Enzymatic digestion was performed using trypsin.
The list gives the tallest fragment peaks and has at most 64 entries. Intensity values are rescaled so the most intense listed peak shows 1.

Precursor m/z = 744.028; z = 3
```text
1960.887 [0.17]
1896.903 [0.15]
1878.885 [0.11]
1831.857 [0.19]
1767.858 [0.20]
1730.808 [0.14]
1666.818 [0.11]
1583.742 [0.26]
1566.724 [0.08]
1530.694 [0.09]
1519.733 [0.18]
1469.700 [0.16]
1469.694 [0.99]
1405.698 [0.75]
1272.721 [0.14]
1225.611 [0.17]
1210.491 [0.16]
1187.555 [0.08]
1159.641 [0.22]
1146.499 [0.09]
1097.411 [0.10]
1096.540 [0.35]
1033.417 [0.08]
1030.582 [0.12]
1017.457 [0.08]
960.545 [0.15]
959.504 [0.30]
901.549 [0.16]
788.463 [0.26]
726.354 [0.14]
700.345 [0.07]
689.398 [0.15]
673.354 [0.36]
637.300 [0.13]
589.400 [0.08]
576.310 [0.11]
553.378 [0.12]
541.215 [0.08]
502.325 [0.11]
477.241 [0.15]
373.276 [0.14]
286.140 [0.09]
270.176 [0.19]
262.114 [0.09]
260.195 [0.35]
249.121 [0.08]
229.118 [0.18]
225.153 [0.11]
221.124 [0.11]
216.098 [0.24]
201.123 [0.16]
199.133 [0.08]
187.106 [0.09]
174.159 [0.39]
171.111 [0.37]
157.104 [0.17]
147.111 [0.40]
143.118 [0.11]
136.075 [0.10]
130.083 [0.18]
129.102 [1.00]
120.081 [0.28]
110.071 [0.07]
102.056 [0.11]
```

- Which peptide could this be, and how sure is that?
  LGVETFNPM(ox)EHGDDAVEILK
Est. probability: 99%
Alternative assignments: none

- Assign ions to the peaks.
  * 102.06 = Imm-E
* 110.07 = Imm-H
* 120.08 = Imm-F
* 129.10 = y1-H2O
* 143.12 = a2
* 147.11 = y1
* 171.11 = b2
* 260.20 = y2
* 270.18 = b3
* 286.14 = int GVE
* 373.28 = y3
* 502.33 = y4
* 726.35 = y13-H2O(2+)
* 959.50 = y9
* 1225.61 = y11
* 1405.70 = y13-CH4SO
* 1469.69 = y13
* 1519.73 = y14-CH4SO
* 1566.72 = y14-NH3
* 1583.74 = y14
* 1666.82 = y15-CH4SO
* 1730.81 = y15
* 1767.86 = y16-CH4SO
* 1831.86 = y16
* 1896.90 = y17-CH4SO
* 1960.89 = y17
Probably mixed in: SQIEEIVLVGGSTR/2 at m/z 744.40, with b2 216.10, y5 477.24, y6 576.31, y7 689.40, y8 788.46, y9 901.55, y12 1272.72